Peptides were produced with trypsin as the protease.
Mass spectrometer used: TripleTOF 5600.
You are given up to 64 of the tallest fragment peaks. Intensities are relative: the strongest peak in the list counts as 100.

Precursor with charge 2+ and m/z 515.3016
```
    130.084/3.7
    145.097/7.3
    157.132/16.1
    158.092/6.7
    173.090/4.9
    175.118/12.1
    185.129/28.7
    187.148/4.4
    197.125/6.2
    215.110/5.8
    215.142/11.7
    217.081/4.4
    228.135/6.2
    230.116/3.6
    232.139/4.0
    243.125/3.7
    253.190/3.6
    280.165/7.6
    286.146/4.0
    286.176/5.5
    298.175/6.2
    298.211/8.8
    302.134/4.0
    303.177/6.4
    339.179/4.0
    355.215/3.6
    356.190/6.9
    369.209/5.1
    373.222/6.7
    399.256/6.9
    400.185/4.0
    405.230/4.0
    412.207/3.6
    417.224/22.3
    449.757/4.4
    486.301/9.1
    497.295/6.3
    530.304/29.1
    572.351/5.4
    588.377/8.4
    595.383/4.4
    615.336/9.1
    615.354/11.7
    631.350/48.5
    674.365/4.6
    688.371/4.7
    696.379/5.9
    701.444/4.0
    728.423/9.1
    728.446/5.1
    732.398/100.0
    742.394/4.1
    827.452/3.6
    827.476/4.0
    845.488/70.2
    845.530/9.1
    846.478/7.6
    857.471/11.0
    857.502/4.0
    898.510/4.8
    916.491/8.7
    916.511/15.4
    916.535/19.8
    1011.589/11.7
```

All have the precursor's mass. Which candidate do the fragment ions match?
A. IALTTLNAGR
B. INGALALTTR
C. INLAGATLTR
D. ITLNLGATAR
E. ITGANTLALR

IALTTLNAGR (A). b and y ions matched in the spectrum: 12 for A, 4 for B, 3 for C, 3 for D and 3 for E.

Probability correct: 0.90
Identified fragments: a2+ at 157.132, y1-NH3+ at 158.092, y1+ at 175.118, b2+ at 185.129, y2-NH3+ at 215.110, int LN at 228.135, y2+ at 232.139, y3-NH3+ at 286.146, int ALT at 286.176, b3+ at 298.211, y3+ at 303.177, int LNAG at 356.190, b4+ at 399.256, y4+ at 417.224, y9-H2O++ at 449.757, y5+ at 530.304, b6-H2O+ at 595.383, y6+ at 631.350, y7+ at 732.398, y8-H2O+ at 827.476, y8+ at 845.488, y9-H2O+ at 898.510, y9+ at 916.511